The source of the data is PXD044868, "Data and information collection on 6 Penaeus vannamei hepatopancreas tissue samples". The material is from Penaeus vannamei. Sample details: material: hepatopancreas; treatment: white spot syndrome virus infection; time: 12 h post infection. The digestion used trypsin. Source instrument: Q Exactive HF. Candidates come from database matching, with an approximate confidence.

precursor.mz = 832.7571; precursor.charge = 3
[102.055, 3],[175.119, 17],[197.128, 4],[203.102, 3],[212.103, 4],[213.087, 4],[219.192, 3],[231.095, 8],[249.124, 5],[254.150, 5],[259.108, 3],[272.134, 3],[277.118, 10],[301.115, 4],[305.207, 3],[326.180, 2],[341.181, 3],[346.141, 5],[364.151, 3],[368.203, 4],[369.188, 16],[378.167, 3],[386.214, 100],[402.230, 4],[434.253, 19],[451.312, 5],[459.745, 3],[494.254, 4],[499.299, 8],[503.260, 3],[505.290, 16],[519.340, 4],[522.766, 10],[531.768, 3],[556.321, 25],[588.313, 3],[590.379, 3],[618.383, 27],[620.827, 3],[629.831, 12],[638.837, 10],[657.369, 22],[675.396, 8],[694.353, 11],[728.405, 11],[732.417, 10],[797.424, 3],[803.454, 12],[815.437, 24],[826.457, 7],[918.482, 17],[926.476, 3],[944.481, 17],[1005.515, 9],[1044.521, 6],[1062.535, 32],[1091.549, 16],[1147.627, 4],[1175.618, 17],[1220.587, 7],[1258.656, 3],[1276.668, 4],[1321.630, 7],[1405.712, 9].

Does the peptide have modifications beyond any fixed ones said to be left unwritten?
Yes. The peptide carries the following: an iTRAQ 8-plex tag on the N-terminus.

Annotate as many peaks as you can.
mz,ion
386.214,y3
1062.535,b9
556.321,y5
815.437,y8
657.369,y6
434.253,b1
1175.618,b10
944.481,y9
918.482,b7
175.119,y1
369.188,y3-NH3
505.290,b2
1091.549,y10
803.454,b6
728.405,y7
277.118,internal EF
732.417,b5
1405.712,b12
1005.515,b8
499.299,y4
675.396,b4
1220.587,y11
1321.630,y12
1044.521,b9-H2O
249.124,internal EF-CO
346.141,internal FES-H2O
1276.668,b11
301.115,internal GGAD
368.203,y3-H2O
212.103,internal PN
1147.627,a10
272.134,y2-NH3
259.108,internal EF-H2O
1258.656,b11-H2O
926.476,y9-H2O
797.424,y8-H2O
590.379,a3
102.055,immonium E
364.151,internal FES
378.167,internal TEF

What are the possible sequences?
[+304.2054]-EALGGADSGLTEFESATGIPNR
Confidence in the match: 99%

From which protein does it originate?
Hemocyanin subunit L2 (C7M84_018733, A0A423SGU8), residues 209 to 230; number of other genes with the same peptide: 5.